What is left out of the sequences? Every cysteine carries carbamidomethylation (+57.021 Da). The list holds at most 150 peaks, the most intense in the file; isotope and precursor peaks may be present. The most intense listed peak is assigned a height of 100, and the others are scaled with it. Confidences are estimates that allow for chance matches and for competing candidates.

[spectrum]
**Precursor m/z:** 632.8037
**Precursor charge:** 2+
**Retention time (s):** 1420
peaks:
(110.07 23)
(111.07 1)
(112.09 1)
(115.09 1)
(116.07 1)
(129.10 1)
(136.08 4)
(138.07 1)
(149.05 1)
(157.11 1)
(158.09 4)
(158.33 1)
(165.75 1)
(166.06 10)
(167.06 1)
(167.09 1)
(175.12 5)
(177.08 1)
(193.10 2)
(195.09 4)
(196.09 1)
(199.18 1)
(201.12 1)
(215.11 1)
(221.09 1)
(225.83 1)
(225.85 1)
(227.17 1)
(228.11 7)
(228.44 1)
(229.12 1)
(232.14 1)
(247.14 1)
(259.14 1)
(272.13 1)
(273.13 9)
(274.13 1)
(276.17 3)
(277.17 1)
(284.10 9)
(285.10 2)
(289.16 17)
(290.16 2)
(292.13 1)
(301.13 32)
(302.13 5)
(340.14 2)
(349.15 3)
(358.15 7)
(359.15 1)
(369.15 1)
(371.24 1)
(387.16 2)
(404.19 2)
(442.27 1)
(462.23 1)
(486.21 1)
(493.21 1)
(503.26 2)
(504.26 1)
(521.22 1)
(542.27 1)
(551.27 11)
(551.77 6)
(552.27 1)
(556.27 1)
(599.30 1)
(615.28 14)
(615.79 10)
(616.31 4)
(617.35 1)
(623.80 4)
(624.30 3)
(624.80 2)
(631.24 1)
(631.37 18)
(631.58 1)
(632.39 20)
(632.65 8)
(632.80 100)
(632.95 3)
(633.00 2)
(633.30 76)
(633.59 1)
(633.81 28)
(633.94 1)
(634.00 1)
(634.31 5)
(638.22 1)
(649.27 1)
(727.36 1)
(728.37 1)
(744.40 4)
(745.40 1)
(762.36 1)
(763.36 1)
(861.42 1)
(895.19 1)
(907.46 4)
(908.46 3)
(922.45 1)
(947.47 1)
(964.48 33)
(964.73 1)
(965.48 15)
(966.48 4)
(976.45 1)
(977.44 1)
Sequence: YHGYQLVDGGR, probability 0.99
Modified residues: none | Molecular formula: C56H81N17O17 | Calculated mass: 1263.5996 Da | Cleavages seen: 10 of 10 | Taxon: Homo sapiens | Measured neutral mass: 1263.593 Da | Order taken from the database: none
Fragment assignments:
110.07 immonium H
111.07 immonium H iso1
112.09 immonium R-17
136.08 immonium Y
157.11 y1-18
158.09 y1-17
167.09 int HG-28
175.12 y1
193.10 int GY-28
195.09 int HG
196.09 int HG iso1
215.11 y2-17
221.09 int GY
232.14 y2
272.13 y3-17
273.13 a2
274.13 a2 iso1
289.16 y3
290.16 y3 iso1
292.13 int YQ
301.13 b2
302.13 b2 iso1
340.14 b3-18
349.15 int GYQ
358.15 b3
359.15 b3 iso1
387.16 y4-17
404.19 y4
462.23 int GYQL
503.26 y5
504.26 y5 iso1
521.22 b4
542.27 y10-18^2+
551.27 y10^2+
551.77 y10^2+ iso1
552.27 y10^2+ iso2
623.80 precursor-18^2+
624.30 precursor-18^2+ iso1
632.80 precursor^2+
633.30 precursor^2+ iso1
633.81 precursor^2+ iso2
634.31 precursor^2+ iso3
649.27 b5
744.40 y7
745.40 y7 iso1
762.36 b6
763.36 b6 iso1
861.42 b7
907.46 y8
908.46 y8 iso1
964.48 y9
965.48 y9 iso1
966.48 y9 iso2
976.45 b8

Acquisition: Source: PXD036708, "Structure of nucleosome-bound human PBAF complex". The sample is from Homo sapiens. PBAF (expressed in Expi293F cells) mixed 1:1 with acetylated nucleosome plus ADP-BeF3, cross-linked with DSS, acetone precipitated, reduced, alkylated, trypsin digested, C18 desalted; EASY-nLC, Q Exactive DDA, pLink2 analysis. Experimental condition: strain: Expi293F; material: purified recombinant PBAF complex bound to acetylated nucleosome; treatment: DSS cross-linking with ADP-BeF3. Digestion protease: trypsin. The spectra come from Q Exactive, and fragmentation was by HCD.